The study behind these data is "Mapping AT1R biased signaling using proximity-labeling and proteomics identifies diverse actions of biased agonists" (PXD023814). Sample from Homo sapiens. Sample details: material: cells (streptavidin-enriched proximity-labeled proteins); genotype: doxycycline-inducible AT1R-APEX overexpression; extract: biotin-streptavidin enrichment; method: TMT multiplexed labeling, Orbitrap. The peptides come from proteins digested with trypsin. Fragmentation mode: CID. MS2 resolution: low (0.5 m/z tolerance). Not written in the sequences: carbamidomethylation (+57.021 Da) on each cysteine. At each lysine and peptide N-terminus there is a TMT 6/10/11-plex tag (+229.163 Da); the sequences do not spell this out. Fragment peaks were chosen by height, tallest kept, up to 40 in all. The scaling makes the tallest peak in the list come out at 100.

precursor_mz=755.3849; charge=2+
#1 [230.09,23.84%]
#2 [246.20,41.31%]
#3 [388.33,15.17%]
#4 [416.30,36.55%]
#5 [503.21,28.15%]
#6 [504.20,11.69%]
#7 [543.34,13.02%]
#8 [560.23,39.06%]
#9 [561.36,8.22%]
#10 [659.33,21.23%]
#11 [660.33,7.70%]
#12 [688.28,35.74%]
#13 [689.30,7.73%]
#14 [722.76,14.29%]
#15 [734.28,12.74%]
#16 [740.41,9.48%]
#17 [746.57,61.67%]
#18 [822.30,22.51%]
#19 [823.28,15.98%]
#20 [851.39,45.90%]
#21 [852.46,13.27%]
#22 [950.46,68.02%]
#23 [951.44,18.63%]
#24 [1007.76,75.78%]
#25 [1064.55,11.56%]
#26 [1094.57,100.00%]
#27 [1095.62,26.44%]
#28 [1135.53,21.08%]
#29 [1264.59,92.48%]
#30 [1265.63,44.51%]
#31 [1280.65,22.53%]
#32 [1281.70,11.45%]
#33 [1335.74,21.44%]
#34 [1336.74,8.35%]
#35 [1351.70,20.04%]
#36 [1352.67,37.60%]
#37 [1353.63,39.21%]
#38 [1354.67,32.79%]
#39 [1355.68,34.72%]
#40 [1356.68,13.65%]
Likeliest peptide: WSGQYVGGAEAR [secure]
Precursor mass error: -1.5 ppm; Intensity explained: 73%; From protein: Streptavidin (P22629); Residues: 116-127; Protein's organism: Streptomyces avidinii; Neutral mass: 1508.755 Da; Order not shown by the fragments: S2-G3, V6-G8
Matched peaks:
| m/z | ion |
|---|---|
| 246.20 | y2 |
| 388.33 | a1 |
| 416.30 | b1 |
| 503.21 | y5 or b2 |
| 543.34 | y6-NH3 or b3-NH3 |
| 560.23 | y6 or b3 |
| 659.33 | y7 |
| 688.28 | b4 |
| 689.30 | b4 13C |
| 746.57 | p-H2O++ |
| 822.30 | y8 |
| 851.39 | b5 |
| 852.46 | b5 13C |
| 950.46 | y9 |
| 951.44 | y9 13C |
| 1007.76 | y10 or b7 |
| 1064.55 | b8 |
| 1094.57 | y11 |
| 1095.62 | y11 13C |
| 1135.53 | b9 |
| 1264.59 | b10 |
| 1265.63 | b10 13C |
| 1335.74 | b11 |
| 1336.74 | b11 13C |